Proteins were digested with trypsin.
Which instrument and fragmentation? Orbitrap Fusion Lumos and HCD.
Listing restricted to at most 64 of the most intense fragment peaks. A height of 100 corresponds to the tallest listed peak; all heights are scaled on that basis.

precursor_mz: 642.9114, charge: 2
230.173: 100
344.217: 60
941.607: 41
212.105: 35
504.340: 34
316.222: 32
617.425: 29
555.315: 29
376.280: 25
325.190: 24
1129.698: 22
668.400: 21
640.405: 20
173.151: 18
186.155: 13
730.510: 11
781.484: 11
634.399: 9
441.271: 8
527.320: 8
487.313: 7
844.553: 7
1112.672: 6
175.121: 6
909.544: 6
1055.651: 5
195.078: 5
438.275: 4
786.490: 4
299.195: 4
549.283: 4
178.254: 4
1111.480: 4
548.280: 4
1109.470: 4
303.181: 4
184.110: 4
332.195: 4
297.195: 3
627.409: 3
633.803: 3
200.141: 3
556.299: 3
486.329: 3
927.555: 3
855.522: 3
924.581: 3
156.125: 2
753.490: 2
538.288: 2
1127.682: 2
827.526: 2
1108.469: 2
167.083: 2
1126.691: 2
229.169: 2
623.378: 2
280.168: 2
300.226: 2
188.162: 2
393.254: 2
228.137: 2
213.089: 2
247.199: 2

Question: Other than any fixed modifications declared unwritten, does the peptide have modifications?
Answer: Yes. The peptide carries the following: a TMT 6/10/11-plex tag on the N-terminus and a TMT 6/10/11-plex tag on K7.

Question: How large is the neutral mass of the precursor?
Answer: The value is 1283.808 Da, the product of (m/z − 1.00728) and 2.

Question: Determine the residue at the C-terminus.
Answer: Lysine (K).

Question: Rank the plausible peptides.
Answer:
#1 [+229.1629]-NPNIIQK[+229.1629] | almost certain, 99%

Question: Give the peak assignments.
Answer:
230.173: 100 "intact tag"
344.217: 60 "b1"
941.607: 41 "y6"
212.105: 35 "internal PN"
504.340: 34 "y2"
316.222: 32 "a1"
617.425: 29 "y3"
555.315: 29 "b3"
376.280: 25 "y1"
325.190: 24 "internal PNI"
1129.698: 22 "unassigned"
668.400: 21 "b4"
640.405: 20 "a4"
173.151: 18 "unassigned"
186.155: 13 "unassigned"
730.510: 11 "y4"
781.484: 11 "b5"
634.399: 9 "parent-NH3++"
441.271: 8 "b2"
527.320: 8 "a3"
487.313: 7 "y2-NH3"
844.553: 7 "y5"
1112.672: 6 "unassigned"
175.121: 6 "unassigned"
909.544: 6 "b6"
1055.651: 5 "unassigned"
195.078: 5 "unassigned"
438.275: 4 "internal PNII"
786.490: 4 "unassigned"
299.195: 4 "unassigned"
549.283: 4 "unassigned"
178.254: 4 "unassigned"
1111.480: 4 "unassigned"
548.280: 4 "unassigned"
1109.470: 4 "unassigned"
303.181: 4 "unassigned"
184.110: 4 "internal PN-CO"
332.195: 4 "unassigned"
297.195: 3 "unassigned"
627.409: 3 "unassigned"
633.803: 3 "unassigned"
200.141: 3 "internal NI-CO"
556.299: 3 "unassigned"
486.329: 3 "y2-H2O"
927.555: 3 "unassigned"
855.522: 3 "unassigned"
924.581: 3 "y6-NH3"
156.125: 2 "unassigned"
753.490: 2 "a5"
538.288: 2 "b3-NH3"
1127.682: 2 "unassigned"
827.526: 2 "y5-NH3"
1108.469: 2 "unassigned"
167.083: 2 "unassigned"
1126.691: 2 "unassigned"
229.169: 2 "unassigned"
623.378: 2 "unassigned"
280.168: 2 "unassigned"
300.226: 2 "unassigned"
188.162: 2 "unassigned"
393.254: 2 "unassigned"
228.137: 2 "internal NI"
213.089: 2 "unassigned"
247.199: 2 "unassigned"

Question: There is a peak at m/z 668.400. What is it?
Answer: m/z: 668.400 | Ion: b4 | Description: the first 4 residues (NPNI), charge 1+